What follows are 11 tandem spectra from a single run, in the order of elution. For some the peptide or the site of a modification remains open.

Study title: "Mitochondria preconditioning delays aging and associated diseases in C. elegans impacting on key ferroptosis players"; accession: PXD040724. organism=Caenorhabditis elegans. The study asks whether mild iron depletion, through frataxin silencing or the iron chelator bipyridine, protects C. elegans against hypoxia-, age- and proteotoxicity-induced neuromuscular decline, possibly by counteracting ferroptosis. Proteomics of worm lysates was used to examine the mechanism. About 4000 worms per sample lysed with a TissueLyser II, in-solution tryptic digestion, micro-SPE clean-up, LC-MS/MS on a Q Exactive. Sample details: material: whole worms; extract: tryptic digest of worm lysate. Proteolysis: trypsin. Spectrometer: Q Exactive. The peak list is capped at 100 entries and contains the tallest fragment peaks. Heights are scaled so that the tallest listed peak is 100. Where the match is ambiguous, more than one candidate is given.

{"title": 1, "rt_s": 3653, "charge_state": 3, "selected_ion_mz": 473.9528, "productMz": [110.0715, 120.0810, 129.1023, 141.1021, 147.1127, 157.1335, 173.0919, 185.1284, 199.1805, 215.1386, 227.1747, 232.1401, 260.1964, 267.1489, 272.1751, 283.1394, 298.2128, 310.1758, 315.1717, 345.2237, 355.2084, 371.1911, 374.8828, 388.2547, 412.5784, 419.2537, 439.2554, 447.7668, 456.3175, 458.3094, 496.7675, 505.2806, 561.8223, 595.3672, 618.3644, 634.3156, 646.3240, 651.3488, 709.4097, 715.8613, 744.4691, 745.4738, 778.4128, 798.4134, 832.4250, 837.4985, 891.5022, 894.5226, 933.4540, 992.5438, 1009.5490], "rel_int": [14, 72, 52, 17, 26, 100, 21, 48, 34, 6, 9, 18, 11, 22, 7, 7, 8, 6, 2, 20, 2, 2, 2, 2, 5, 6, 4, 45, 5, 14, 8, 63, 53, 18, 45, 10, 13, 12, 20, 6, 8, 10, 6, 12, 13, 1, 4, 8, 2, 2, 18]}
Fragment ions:
y2	232.1401
y3	345.2237
y4	458.3094
y5	595.3672
y6	709.4097
y6 2+	355.2084
y7	837.4985
y7 2+	419.2537
y8	894.5226
y8 2+	447.7668
y9	1009.5490
y9 2+	505.2806
y10 2+	561.8223
y10 3+	374.8828
y11 2+	618.3644
y11 3+	412.5784
b2	185.1284
b3	298.2128
y8-NH3 2+	439.2554
y9-NH3 2+	496.7675
a2	157.1335
int II-CO	199.1805
int II	227.1747
imm(H)	110.0715
Suggested sequence: AIIIDGKNHLLGR, firm
Molecular formula: C63H110N20O17 | Share of listed intensity explained: 61%

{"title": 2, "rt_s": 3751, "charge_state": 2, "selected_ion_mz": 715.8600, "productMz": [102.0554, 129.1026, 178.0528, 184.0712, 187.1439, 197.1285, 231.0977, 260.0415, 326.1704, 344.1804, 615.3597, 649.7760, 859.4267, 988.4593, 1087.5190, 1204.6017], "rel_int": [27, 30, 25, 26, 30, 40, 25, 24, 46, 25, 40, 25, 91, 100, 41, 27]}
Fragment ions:
y5	615.3597
y7	859.4267
y8	988.4593
y9	1087.5190
b3	344.1804
b2-H2O	197.1285
b3-H2O	326.1704
a2	187.1439
int TE	231.0977
imm(E)	102.0554
Suggested sequence: LTEVEEDNVNLR, good
Molecular formula: C59H99N17O24 | Share of listed intensity explained: 75%

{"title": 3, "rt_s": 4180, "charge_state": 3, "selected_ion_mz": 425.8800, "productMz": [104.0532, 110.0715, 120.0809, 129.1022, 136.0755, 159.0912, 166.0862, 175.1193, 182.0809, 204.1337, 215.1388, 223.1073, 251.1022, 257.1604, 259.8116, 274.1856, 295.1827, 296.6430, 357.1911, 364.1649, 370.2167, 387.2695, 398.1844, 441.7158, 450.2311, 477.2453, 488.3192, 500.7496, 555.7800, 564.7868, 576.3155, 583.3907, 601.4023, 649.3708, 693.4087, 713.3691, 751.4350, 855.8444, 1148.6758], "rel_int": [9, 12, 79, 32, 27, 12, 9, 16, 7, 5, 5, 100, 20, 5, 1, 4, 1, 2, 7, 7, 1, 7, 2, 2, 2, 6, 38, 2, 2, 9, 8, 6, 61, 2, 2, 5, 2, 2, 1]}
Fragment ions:
y2	204.1337
y3	364.1649
y4	477.2453
y5	576.3155
y6	713.3691
y6 2+	357.1911
y7 2+	450.2311
y8 2+	500.7496
y10 2+	564.7868
y1-H2O	129.1022
y7-NH3 2+	441.7158
y10-H2O 2+	555.7800
imm(H)	110.0715
imm(F)	120.0809
imm(W)	159.0912
Suggested sequence: FGATWHVIC(cam)GK, firm
Molecular formula: C59H86N16O14S | Share of listed intensity explained: 36%

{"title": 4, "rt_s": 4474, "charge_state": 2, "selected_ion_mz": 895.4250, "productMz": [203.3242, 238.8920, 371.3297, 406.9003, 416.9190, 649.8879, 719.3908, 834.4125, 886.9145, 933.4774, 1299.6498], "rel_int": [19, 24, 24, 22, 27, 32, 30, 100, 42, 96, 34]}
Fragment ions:
y6	719.3908
y7	834.4125
y8	933.4774
prec-NH3 2+	886.9145
Suggested sequence: (ac)-SDENGPSKVDLQTAMR, tentative

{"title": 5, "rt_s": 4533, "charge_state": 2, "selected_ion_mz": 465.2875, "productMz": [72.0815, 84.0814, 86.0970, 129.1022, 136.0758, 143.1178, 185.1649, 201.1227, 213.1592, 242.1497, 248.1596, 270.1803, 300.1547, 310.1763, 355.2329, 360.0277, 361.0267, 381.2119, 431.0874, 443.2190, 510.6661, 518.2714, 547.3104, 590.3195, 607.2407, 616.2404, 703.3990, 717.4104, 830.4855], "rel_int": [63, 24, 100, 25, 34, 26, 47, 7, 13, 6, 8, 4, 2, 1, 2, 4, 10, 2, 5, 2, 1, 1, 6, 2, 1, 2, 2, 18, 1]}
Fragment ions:
y2	248.1596
y5	547.3104
y7	717.4104
b2	213.1592
b3	270.1803
y1-H2O	129.1022
a2	185.1649
int GIA	242.1497
int ALD	300.1547
int IGIA	355.2329
imm(V)	72.0815
imm(K-NH3)	84.0814
imm(L/I)	86.0970
Suggested sequence: VIGIALDTK, firm
Molecular formula: C42H76N10O13 | Share of listed intensity explained: 76%

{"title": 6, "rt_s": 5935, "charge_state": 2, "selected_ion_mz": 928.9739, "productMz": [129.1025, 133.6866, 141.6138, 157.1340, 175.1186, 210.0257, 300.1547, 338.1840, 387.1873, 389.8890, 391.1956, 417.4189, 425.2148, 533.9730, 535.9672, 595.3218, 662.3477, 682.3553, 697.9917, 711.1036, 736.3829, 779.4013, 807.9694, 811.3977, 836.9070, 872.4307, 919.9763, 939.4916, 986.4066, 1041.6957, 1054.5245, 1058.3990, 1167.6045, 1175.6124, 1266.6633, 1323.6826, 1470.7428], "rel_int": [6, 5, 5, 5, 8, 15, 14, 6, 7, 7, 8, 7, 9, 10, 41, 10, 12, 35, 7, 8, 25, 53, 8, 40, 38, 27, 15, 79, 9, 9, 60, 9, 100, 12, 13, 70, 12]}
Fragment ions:
y1	175.1186
y2	338.1840
y3	425.2148
y5	595.3218
y6	682.3553
y7	811.3977
y8	939.4916
y9	1054.5245
y10	1167.6045
y11	1266.6633
y12	1323.6826
y12 2+	662.3477
y13	1470.7428
y14 2+	779.4013
y15 2+	836.9070
y16 2+	872.4307
b3	300.1547
b4	387.1873
b11	1175.6124
a2	157.1340
prec-H2O 2+	919.9763
int SFGV	391.1956
Suggested sequence: IADSFGVLDKESGLSYR, firm
Molecular formula: C82H129N21O28 | Share of listed intensity explained: 79%

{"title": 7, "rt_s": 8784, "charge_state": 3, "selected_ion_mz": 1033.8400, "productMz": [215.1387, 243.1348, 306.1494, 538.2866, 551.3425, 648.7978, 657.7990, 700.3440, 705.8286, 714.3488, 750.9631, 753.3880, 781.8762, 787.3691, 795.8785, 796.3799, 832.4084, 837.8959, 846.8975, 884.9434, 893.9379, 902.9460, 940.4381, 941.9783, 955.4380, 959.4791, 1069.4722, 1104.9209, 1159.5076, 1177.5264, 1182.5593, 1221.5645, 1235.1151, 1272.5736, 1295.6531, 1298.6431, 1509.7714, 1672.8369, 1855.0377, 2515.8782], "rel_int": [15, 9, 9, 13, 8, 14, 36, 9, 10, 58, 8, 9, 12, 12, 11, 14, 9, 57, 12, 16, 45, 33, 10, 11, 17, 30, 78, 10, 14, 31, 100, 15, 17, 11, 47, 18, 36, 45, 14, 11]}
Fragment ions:
y4	538.2866
y6	753.3880
y8	955.4380
y9	1069.4722
y10	1182.5593
y11	1295.6531
y13	1509.7714
y14	1672.8369
y22 2+	1298.6431
b2	243.1348
b10	1177.5264
b11 2+	657.7990
b12 2+	714.3488
b13 2+	795.8785
b15 2+	902.9460
b16 2+	959.4791
y15-NH3 2+	884.9434
b10-H2O	1159.5076
b11-H2O 2+	648.7978
b12-NH3 2+	705.8286
b13-NH3 2+	787.3691
b14-NH3 2+	837.8959
b15-H2O 2+	893.9379
a2	215.1387
b13 2+ M+1	796.3799
Suggested sequence: EITC(cam)KSDELTHLYTLILNSDNTYEVK, good
Molecular formula: C135H215N33O48S | Share of listed intensity explained: 82%

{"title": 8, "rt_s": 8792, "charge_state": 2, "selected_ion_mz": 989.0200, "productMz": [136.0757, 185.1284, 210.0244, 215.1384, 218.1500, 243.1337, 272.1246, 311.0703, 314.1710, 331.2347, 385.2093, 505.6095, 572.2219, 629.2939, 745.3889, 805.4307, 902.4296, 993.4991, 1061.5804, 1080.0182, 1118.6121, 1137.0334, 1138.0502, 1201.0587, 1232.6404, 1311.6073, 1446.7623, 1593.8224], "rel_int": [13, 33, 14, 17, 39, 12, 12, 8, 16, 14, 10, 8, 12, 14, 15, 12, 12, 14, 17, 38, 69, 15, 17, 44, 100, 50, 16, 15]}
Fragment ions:
y2	218.1500
y3	331.2347
y9	1061.5804
y10	1118.6121
y11	1232.6404
b2	185.1284
b3	314.1710
b4	385.2093
b7	745.3889
b6-NH3	629.2939
int AEA	272.1246
Suggested sequence: IAEAFNVNGPFNMQLIAK, good
Molecular formula: C90H141N23O25S | Share of listed intensity explained: 52%

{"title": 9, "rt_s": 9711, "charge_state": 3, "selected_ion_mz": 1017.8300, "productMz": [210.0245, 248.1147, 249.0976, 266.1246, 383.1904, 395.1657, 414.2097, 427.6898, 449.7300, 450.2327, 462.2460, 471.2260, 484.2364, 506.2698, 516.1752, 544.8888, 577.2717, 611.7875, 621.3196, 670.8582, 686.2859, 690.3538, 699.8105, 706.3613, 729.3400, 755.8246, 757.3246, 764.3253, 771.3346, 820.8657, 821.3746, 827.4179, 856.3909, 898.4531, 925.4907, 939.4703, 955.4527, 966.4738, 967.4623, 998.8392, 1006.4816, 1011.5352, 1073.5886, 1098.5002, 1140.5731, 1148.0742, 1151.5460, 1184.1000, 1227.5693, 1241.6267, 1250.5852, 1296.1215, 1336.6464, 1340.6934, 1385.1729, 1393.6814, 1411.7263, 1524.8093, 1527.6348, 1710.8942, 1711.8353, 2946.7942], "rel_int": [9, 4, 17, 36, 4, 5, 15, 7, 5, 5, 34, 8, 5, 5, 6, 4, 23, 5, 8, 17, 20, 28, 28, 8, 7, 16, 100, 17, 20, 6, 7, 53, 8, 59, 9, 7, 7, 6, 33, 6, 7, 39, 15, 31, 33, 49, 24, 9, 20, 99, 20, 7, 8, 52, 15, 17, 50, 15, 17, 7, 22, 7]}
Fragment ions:
y3	462.2460
y4	577.2717
y5	690.3538
y6	827.4179
y6 2+	414.2097
y7	898.4531
y7 2+	449.7300
y8	1011.5352
y8 2+	506.2698
y9	1140.5731
y10	1241.6267
y10 2+	621.3196
y11	1340.6934
y11 2+	670.8582
y12	1411.7263
y12 2+	706.3613
y13	1524.8093
y15	1710.8942
y20 2+	1148.0742
y25 2+	1393.6814
b2	266.1246
b3	395.1657
b6	686.2859
b7	757.3246
b8 2+	427.6898
b9	967.4623
b9 2+	484.2364
b10	1098.5002
b13 2+	699.8105
b14	1527.6348
b14 2+	764.3253
b15 2+	820.8657
b16 2+	856.3909
y25-NH3 2+	1385.1729
b2-H2O	248.1147
b2-NH3	249.0976
b14-NH3 2+	755.8246
a9	939.4703
int PLME	471.2260
y7 2+ M+1	450.2327
b15 2+ M+1	821.3746
Suggested sequence: HQEGSFAPLMENGELAVTEIAHIDTWR, firm
Molecular formula: C134H203N37O43S | Share of listed intensity explained: 82%

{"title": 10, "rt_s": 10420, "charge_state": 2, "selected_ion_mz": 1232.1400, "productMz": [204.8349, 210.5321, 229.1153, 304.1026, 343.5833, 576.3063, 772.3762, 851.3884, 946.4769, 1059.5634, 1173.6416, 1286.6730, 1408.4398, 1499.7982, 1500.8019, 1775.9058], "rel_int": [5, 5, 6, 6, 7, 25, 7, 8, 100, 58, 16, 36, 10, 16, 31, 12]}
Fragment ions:
y6	576.3063
y9	946.4769
y10	1059.5634
y12	1286.6730
y14	1499.7982
b8	851.3884
b14-NH3	1500.8019
Suggested sequence: VMSALGEYLNVNILPC(cam)IGGTSVR, good
Molecular formula: C107H179N29O33S2 | Share of listed intensity explained: 79%

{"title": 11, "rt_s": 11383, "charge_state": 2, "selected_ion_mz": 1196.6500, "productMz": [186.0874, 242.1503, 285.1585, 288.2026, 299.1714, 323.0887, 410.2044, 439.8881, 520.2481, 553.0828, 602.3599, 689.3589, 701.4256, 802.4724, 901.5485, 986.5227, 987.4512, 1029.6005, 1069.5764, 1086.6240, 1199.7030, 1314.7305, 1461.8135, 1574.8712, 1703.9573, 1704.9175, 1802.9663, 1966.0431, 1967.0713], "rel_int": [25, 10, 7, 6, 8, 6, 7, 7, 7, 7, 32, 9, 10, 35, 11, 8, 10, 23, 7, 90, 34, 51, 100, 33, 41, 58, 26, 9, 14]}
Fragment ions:
y2	288.2026
y5	602.3599
y6	701.4256
y7	802.4724
y8	901.5485
y9	1029.6005
y10	1086.6240
y11	1199.7030
y12	1314.7305
y13	1461.8135
y14	1574.8712
y15	1703.9573
y16	1802.9663
y17	1966.0431
b2	186.0874
b3	299.1714
b6	689.3589
b4-NH3	410.2044
int QL	242.1503
Suggested sequence: GQLQYVEIFDIGQVTVTNVLR, firm
Molecular formula: C108H174N28O33 | Share of listed intensity explained: 81%